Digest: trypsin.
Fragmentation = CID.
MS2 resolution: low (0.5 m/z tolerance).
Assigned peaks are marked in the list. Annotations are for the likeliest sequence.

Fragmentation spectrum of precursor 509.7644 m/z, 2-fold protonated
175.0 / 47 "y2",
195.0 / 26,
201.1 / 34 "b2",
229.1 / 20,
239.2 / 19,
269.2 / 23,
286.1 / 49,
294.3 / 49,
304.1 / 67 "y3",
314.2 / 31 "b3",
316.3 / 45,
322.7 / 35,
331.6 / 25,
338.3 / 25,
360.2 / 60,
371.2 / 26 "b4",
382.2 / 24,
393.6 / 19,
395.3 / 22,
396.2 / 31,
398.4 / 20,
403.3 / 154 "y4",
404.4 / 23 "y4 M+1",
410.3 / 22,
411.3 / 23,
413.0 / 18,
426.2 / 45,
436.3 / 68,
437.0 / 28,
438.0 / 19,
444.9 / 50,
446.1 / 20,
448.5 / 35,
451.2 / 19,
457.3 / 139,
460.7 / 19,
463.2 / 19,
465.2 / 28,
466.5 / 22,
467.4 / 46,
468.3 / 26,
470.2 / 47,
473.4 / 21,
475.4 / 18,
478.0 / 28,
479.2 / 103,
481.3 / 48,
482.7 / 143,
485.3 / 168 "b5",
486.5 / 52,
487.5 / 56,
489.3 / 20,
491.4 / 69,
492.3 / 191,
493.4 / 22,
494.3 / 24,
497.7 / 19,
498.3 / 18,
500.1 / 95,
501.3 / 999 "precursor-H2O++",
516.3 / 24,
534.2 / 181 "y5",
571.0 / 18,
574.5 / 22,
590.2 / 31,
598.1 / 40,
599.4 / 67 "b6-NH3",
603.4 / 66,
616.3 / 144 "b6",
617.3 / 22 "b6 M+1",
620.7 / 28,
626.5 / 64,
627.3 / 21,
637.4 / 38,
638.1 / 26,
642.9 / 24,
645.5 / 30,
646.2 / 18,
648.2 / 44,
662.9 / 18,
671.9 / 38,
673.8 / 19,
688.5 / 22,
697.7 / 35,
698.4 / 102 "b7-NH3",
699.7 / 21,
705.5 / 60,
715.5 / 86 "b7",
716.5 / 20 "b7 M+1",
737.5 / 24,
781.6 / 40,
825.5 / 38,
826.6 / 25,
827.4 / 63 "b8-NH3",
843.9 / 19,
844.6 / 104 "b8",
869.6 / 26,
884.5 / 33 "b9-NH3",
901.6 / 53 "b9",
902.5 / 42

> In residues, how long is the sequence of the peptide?
Its length is 10 residues.

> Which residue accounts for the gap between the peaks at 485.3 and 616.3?
The difference is 131.0, which corresponds to methionine (M), residue mass 131.0.

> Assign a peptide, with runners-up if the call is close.
SLLGNMVEGV (prob. 0.99)

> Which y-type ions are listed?
y2, y3, y4 and y5.